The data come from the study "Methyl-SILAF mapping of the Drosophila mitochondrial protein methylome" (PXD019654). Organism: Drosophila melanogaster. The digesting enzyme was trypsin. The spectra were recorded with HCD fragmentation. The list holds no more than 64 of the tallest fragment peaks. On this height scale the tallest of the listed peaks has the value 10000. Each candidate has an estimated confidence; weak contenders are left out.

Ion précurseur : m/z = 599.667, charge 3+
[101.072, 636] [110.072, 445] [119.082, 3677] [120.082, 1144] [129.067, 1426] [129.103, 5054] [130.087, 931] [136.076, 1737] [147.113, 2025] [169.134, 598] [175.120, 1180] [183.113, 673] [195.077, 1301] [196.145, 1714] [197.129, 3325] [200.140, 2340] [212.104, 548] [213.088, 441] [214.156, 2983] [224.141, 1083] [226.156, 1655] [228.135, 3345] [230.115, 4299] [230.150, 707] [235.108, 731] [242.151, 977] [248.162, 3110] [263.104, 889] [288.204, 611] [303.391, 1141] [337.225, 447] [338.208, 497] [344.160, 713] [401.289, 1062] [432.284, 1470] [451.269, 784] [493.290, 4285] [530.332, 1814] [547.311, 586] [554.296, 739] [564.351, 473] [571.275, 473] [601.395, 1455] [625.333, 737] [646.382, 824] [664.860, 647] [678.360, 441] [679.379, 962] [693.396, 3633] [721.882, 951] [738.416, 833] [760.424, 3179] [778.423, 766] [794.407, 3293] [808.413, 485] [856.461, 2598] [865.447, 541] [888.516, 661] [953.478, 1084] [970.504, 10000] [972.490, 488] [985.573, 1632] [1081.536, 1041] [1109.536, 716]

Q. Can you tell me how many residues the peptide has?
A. It contains 16 residues.

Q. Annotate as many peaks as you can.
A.
| m/z | ion |
|---|---|
| 129.103 | y1-H2O |
| 493.290 | y9^2 |
| 794.407 | b7-H2O |
| 760.424 | y7 |
| 248.162 | y2 |
| 214.156 | a2 |
| 147.113 | y1 |
| 985.573 | y9 |
| 432.284 | y4 |
| 224.141 | b2-H2O |
| 242.151 | b2 |
| 679.379 | b6-H2O |
| 721.882 | y13^2 |
| 130.087 | y1-NH3 |
| 646.382 | y6 |
| 451.269 | b4-H2O |
| 778.423 | y14^2 |
| 554.296 | int(PKNVD) |
| 625.333 | int(PKNVDA) |
| 230.150 | y2-H2O |
| 888.516 | y8 |
| 664.860 | y12^2 |
| 101.072 | a1 |
| 547.311 | y5 |
| 338.208 | b3-NH3 |
| 564.351 | b5-H2O |
| 337.225 | b3-H2O |

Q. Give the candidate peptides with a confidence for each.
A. QILNIDDPKNVDAITK 99%